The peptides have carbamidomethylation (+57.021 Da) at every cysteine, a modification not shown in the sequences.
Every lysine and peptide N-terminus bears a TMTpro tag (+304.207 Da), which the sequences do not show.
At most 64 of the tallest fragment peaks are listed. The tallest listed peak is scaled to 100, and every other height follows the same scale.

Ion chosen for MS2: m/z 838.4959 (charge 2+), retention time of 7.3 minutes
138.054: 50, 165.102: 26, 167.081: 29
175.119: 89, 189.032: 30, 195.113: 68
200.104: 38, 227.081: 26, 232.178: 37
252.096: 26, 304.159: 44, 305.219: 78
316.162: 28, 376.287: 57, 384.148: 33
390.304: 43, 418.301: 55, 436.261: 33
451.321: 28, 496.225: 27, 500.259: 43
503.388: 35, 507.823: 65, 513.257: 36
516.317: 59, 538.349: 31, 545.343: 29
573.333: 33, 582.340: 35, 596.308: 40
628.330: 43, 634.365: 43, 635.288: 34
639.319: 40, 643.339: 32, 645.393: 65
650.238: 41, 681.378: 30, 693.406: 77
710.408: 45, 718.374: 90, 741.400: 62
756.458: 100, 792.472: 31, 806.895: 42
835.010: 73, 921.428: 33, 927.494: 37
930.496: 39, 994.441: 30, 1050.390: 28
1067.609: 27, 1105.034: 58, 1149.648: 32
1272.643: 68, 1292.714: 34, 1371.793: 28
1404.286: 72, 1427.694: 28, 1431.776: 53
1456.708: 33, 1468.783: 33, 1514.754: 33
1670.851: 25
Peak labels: 390.304 a_1, 418.301 b_1, 451.321 y_1, 538.349 y_2, 693.406 b_4, 756.458 y_4, 792.472 b_5
Sequence: LTSSVQAFSK
Match probability: 0.90
PTMs: only the fixed ones | Chemical formula: C63[13C]14H128N14[15N]4O22 | Calculated monoisotopic mass: 1674.9802 Da | Mass error: -1.7 ppm | Share of listed intensity explained: 13% | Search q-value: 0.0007 | Source protein: Alpha-catulin (CTNNAL1, Q9UBT7) | Protein positions: 637-646 | Protein's organism: Homo sapiens | Observed mass: 1674.977 Da | Stretches of unproven order: T2-S4, A7-F8

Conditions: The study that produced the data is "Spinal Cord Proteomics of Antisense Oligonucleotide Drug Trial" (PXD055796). This one is from Homo sapiens. Recorded for this sample: run type: fraction series; material: spinal cord tissue; extract: high-pH reversed-phase peptide fraction; fraction: 23. Protein cleavage by trypsin. Acquisition: HCD on Orbitrap Astral.